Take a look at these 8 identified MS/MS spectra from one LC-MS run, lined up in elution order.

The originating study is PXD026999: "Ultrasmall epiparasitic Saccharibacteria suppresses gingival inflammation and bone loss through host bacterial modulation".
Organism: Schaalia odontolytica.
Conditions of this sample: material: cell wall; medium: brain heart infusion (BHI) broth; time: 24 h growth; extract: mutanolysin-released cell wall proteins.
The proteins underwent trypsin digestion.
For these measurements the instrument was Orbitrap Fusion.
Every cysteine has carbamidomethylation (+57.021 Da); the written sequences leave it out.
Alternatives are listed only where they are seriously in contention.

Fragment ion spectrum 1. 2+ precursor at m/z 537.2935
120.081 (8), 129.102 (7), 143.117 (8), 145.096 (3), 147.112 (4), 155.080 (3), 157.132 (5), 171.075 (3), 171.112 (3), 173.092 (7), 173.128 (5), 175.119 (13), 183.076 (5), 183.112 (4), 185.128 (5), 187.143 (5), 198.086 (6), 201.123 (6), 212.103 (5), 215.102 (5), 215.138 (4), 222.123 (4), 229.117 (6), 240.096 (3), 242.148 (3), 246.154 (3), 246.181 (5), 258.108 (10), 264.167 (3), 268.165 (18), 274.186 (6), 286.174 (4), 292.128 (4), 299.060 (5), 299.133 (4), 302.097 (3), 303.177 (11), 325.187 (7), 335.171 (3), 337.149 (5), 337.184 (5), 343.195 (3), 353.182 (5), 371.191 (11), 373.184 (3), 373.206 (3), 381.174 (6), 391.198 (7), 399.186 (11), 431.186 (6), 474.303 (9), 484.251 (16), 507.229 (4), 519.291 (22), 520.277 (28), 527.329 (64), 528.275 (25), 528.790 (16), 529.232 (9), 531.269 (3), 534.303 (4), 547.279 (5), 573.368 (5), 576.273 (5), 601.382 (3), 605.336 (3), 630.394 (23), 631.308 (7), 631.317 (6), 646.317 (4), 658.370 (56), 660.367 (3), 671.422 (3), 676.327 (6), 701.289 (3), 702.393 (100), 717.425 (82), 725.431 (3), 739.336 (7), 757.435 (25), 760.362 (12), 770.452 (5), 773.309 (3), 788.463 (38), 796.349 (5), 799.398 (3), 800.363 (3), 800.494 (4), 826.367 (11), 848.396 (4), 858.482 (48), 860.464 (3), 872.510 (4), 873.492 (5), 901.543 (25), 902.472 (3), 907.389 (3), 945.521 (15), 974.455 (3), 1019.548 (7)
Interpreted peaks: [(175.12, "y1 +R"), (246.15, "y2 +A"), (527.33, "y5 +PAI"), (264.17, "y5²⁺"), (658.37, "y6 +M"), (757.44, "y7 +V"), (858.48, "y8 +T"), (945.52, "y9 +S"), (198.09, "b2-H2O"), (299.13, "b3-H2O"), (399.19, "b4-NH3")]
Possible peptides:
#1 QSTVMPAIAR [confident]
Elemental formula: C45H80N14O14S; Precursor error: +2.4 ppm; Explained intensity: 24%

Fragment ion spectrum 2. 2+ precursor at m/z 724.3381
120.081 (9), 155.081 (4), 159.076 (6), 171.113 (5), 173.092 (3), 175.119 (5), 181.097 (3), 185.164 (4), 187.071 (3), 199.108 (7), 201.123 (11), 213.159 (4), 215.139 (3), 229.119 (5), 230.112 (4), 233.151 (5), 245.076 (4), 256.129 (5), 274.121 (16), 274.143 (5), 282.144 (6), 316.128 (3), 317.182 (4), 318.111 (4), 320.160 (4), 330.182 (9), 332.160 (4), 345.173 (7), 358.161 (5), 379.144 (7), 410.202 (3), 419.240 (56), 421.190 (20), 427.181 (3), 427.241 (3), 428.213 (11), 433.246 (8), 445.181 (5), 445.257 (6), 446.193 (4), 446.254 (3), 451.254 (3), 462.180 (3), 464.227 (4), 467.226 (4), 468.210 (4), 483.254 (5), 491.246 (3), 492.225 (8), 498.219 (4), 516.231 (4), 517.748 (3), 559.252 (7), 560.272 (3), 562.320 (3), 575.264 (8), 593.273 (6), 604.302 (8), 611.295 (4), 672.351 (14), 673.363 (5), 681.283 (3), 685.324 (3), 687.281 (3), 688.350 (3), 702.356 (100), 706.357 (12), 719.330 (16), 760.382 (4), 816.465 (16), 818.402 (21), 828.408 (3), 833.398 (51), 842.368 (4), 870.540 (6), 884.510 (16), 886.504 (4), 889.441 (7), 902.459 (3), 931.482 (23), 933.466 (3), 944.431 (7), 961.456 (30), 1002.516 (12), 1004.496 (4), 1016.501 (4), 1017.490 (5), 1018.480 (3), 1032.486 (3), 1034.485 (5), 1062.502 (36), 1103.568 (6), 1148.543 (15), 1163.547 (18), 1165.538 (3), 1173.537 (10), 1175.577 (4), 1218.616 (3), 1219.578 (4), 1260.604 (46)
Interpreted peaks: [(175.12, "y1 +R"), (419.24, "y3 +PF"), (702.36, "y6 +PAD"), (833.40, "y7 +M"), (961.46, "y8 +Q"), (1062.50, "y9 +T"), (1163.55, "y10 +T"), (1260.60, "y11 +P"), (187.07, "b2 +DA"), (842.37, "b8"), (685.32, "y6-NH3"), (944.43, "y8-NH3"), (468.21, "b5-H2O"), (159.08, "a2"), (256.13, "a3"), (171.11, "PT-CO internal"), (181.10, "PT-H2O internal"), (199.11, "PT internal"), (230.11, "TQ internal"), (428.21, "PTTQ internal"), (559.25, "PTTQM internal"), (120.08, "F immonium")]
Possible peptides:
#1 DAPTTQMPADPFR with an M+1 precursor [confident]
Elemental formula: C62H95N17O21S; Explained intensity: 46%

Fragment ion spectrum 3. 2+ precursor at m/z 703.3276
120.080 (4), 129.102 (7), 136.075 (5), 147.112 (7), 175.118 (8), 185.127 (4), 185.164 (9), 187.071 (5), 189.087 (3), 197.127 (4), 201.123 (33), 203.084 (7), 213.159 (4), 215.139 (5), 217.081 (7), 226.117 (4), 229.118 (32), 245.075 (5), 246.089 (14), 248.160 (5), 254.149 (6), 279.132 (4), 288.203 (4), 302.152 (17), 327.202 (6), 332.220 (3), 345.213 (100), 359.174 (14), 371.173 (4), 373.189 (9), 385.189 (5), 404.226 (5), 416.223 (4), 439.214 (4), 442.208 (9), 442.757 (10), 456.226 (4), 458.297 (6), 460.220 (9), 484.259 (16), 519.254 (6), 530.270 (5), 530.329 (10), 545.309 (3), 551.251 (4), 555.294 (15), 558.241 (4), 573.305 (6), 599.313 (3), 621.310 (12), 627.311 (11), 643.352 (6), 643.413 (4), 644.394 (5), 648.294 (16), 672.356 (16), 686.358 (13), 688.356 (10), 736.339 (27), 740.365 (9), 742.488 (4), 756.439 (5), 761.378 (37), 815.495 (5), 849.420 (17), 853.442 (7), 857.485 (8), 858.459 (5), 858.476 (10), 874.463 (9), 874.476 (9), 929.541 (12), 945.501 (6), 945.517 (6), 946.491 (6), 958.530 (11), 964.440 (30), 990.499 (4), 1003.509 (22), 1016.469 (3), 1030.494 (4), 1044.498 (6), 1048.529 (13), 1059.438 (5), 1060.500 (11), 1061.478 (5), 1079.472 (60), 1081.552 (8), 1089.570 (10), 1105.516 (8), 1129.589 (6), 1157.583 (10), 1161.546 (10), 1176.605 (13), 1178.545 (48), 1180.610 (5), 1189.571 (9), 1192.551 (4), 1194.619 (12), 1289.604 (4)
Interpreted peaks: [(175.12, "y1 +R"), (404.23, "y4 +ATG"), (519.25, "y5 +D"), (648.29, "y6 +E"), (761.38, "y7 +I"), (874.46, "y8 +I"), (1003.51, "y9 +E"), (1189.57, "y11 +GE"), (217.08, "b2 +DT"), (189.09, "a2")]
Possible peptides:
#1 DTGEEIIEDATGR [fairly confident]
Elemental formula: C56H92N16O26; Precursor error: +2.7 ppm; Explained intensity: 12%

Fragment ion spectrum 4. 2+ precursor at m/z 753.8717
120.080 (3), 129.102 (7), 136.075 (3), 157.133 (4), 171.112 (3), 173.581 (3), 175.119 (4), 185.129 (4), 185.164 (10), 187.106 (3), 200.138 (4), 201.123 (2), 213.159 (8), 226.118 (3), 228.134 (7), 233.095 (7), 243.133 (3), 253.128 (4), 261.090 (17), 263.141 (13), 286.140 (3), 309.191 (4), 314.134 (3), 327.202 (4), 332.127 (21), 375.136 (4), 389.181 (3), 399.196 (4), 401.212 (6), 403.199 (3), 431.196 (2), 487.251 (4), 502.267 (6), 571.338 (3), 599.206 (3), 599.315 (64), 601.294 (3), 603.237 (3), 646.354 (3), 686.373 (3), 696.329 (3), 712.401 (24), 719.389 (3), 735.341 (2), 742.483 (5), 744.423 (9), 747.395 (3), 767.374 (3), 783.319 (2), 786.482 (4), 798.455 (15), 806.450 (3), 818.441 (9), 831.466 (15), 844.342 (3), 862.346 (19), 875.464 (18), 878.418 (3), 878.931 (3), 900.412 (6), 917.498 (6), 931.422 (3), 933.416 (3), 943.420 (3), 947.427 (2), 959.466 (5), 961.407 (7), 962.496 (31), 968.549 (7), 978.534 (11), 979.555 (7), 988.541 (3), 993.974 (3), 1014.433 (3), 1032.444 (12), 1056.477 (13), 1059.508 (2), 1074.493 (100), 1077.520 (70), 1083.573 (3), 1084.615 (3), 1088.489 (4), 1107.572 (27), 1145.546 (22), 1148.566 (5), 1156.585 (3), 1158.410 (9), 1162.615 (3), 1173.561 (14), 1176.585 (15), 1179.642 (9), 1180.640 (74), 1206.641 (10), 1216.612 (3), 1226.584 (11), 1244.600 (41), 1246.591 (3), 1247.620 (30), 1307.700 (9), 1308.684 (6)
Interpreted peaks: [(263.14, "y2 +IM"), (213.16, "b2 +IV"), (686.37, "b6"), (959.47, "b9 +GSE"), (1074.49, "b10 +D"), (1173.56, "b11 +V"), (1244.60, "b12 +A"), (1056.48, "b10-H2O"), (1226.58, "b12-H2O"), (185.16, "a2"), (286.14, "DVA internal")]
Possible peptides:
#1 IVTKEDGSEDVAIM [confident]
Elemental formula: C63H107N15O25S; Precursor error: +0.3 ppm; Explained intensity: 22%

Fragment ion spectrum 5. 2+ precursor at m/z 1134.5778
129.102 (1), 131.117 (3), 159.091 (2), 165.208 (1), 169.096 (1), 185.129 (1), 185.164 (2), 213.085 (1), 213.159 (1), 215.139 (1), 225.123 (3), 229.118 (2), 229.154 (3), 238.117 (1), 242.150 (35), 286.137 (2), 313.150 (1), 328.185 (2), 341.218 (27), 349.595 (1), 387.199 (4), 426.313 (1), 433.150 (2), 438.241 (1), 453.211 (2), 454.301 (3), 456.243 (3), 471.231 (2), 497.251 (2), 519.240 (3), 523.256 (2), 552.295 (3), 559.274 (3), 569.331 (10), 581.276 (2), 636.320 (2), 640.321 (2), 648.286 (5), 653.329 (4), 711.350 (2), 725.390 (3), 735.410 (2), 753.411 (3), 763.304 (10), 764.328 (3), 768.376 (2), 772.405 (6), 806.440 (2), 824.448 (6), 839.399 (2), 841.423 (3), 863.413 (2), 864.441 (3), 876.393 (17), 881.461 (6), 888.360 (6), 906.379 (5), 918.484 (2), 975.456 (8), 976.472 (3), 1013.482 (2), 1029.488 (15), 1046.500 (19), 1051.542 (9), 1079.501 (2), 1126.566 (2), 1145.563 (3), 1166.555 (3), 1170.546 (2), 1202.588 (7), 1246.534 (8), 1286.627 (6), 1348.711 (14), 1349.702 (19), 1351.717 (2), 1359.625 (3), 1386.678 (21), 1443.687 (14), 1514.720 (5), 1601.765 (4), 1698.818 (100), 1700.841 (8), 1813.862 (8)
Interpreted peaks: [(519.24, "y4"), (648.29, "y5 +E"), (763.30, "y6 +D"), (876.39, "y7 +L"), (975.46, "y8 +V"), (1046.50, "y9 +A"), (1145.56, "y10 +V"), (1202.59, "y11 +G"), (1386.68, "y13 +PS"), (1443.69, "y14 +G"), (1514.72, "y15 +A"), (1601.77, "y16 +S"), (1698.82, "y17 +P"), (1813.86, "y18 +D"), (242.15, "b2 +LQ"), (341.22, "b3 +V"), (454.30, "b4 +I"), (569.33, "b5 +D"), (753.41, "b7 +PS"), (824.45, "b8 +A"), (881.46, "b9 +G"), (129.10, "y1-H2O"), (225.12, "b2-NH3"), (552.30, "b5-NH3"), (735.41, "b7-H2O"), (806.44, "b8-H2O"), (864.44, "b9-NH3"), (185.16, "VI-CO internal"), (213.09, "DP internal"), (213.16, "VI internal"), (229.12, "ID internal"), (313.15, "PSAG internal"), (328.19, "VID internal"), (456.24, "QVID internal")]
Possible peptides:
#1 LQVIDPSAGPSGVAVLDENEEK with an M+1 precursor [confident]
Elemental formula: C97H159N25O37; Explained intensity: 66%

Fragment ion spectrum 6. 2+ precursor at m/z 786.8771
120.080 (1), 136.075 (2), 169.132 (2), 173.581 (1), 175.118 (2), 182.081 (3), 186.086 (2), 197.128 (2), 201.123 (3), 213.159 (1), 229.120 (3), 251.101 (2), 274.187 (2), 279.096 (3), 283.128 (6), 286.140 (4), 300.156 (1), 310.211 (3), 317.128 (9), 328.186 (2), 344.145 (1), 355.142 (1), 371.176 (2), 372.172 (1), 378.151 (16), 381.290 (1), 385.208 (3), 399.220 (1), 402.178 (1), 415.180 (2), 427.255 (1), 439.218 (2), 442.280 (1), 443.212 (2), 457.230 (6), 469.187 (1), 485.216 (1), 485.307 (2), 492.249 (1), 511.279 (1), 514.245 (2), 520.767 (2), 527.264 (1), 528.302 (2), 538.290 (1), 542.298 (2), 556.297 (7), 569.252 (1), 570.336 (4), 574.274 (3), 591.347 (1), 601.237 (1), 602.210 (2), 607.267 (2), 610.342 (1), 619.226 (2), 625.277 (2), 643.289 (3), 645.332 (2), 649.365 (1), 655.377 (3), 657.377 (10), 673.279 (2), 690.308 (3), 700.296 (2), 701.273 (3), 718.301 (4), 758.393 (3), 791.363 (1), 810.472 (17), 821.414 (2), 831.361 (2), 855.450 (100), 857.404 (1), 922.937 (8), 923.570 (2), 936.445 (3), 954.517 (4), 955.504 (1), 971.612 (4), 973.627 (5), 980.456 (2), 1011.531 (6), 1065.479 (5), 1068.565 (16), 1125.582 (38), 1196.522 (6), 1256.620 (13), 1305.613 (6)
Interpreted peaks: [(175.12, "y1 +R"), (442.28, "y4 +LPG"), (570.34, "y6 +GA"), (758.39, "y8 +GM"), (855.45, "y9 +P"), (954.52, "y10 +V"), (1011.53, "y11 +G"), (1068.57, "y12 +G"), (1125.58, "y13 +G"), (1256.62, "y14 +M"), (317.13, "b3 +MGQ"), (619.23, "b7"), (718.30, "b8 +V"), (602.21, "b7-NH3"), (700.30, "b8-H2O"), (701.27, "b8-NH3"), (690.31, "a8"), (169.13, "VP-CO internal"), (186.09, "GQ internal"), (197.13, "VP internal"), (527.26, "PGMGAL internal")]
Possible peptides:
#1 MGQMGGGVPGMGALPGR [confident]
Elemental formula: C64H109N21O19S3; Precursor error: +1.6 ppm; Explained intensity: 52%

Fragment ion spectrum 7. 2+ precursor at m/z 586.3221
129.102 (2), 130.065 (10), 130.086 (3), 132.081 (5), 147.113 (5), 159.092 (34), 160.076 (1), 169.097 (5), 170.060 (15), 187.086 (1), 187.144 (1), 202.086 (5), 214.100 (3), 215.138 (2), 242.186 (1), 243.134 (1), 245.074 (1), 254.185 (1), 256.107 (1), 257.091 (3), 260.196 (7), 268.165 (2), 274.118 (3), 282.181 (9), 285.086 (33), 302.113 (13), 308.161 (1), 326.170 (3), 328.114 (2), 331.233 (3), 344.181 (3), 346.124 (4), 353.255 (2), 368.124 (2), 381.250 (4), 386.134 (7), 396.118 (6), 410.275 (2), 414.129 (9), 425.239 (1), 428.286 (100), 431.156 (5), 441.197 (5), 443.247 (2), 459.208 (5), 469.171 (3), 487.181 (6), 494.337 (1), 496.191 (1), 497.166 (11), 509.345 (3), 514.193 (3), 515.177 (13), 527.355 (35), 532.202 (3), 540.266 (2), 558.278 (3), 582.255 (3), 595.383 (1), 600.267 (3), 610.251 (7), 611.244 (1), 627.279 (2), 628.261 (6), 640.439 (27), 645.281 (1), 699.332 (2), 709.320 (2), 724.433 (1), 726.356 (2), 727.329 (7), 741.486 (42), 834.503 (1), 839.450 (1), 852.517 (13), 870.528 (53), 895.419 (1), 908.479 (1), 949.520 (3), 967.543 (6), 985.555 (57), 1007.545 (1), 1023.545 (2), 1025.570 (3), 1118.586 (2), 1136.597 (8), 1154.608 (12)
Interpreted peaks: [(147.11, "y1 +K"), (260.20, "y2 +I"), (331.23, "y3 +A"), (428.29, "y4 +P"), (527.36, "y5 +V"), (640.44, "y6 +I"), (741.49, "y7 +T"), (870.53, "y8 +E"), (985.56, "y9 +D"), (302.11, "b2 +WD"), (431.16, "b3 +E"), (532.20, "b4 +T"), (645.28, "b5 +I"), (129.10, "y1-H2O"), (130.09, "y1-NH3"), (242.19, "y2-H2O"), (410.28, "y4-H2O"), (852.52, "y8-H2O"), (967.54, "y9-H2O"), (514.19, "b4-H2O"), (627.28, "b5-H2O"), (274.12, "a2"), (169.10, "PA internal"), (187.14, "TI-CO internal"), (215.14, "TI internal"), (268.17, "VPA internal"), (282.18, "PAI internal"), (326.17, "ETI-H2O internal"), (328.11, "DET-H2O internal"), (344.18, "ETI internal"), (346.12, "DET internal"), (381.25, "IVPA internal"), (443.25, "ETIV internal"), (459.21, "DETI internal"), (159.09, "W immonium")]
Possible peptides:
#1 WDETIVPAIK [confident]
Elemental formula: C55H86N12O16; Precursor error: +1.0 ppm; Explained intensity: 67%

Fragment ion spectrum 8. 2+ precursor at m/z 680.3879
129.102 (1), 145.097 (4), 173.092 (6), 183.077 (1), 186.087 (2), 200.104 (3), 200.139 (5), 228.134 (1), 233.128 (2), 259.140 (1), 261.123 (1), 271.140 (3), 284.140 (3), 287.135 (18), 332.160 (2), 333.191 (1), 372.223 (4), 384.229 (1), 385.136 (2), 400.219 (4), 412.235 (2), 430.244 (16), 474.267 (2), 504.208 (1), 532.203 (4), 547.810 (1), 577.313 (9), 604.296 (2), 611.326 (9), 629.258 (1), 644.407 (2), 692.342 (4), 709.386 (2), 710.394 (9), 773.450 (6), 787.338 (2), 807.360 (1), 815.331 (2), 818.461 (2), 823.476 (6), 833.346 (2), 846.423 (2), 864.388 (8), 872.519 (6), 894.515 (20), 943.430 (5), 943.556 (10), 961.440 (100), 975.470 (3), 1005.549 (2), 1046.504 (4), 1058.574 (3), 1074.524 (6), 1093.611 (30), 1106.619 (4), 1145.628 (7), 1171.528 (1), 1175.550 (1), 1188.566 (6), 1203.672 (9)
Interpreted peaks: [(644.41, "y6"), (773.45, "y7 +E"), (872.52, "y8 +V"), (943.56, "y9 +A"), (1106.62, "y10 +Y"), (1203.67, "y11 +P"), (129.10, "a2")]
Possible peptides:
#1 GVPYAVESVALVR [fairly confident]
Elemental formula: C62H102N16O18; Precursor error: +4.0 ppm; Explained intensity: 10%